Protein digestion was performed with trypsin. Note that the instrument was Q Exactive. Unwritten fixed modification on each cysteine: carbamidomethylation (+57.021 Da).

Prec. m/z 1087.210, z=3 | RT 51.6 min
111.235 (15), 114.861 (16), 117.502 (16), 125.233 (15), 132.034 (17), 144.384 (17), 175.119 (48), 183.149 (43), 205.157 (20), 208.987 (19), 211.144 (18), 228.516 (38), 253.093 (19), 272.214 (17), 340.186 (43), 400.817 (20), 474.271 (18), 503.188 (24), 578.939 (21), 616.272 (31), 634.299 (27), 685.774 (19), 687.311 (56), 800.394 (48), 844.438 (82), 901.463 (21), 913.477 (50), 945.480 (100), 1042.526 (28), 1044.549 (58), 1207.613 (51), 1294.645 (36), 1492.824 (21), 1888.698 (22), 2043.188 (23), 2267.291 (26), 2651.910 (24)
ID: YSHDIALLELDEPLELNSYVTPICIADR - confident, 99%
Molecular formula: C145H227N35O48S
Explained intensity: 67%
Bonds covered: 14 of 27
Residues the ladder does not order: Y1-D4, L10-N17, P22-I23, I25-D27
Annotated peaks: 175.119 y1+, 183.149 internal-PL-CO, 211.144 internal-PL, 253.093 internal-HD, 340.186 internal-EPL, 474.271 y4+, 503.188 b4+, 616.272 b5+, 634.299 y5+, 687.311 b6+, 800.394 b7+, 844.438 y7+, 913.477 b8+, 945.480 y8+, 1042.526 b9+, 1044.549 y9+, 1207.613 y10+, 1294.645 y11+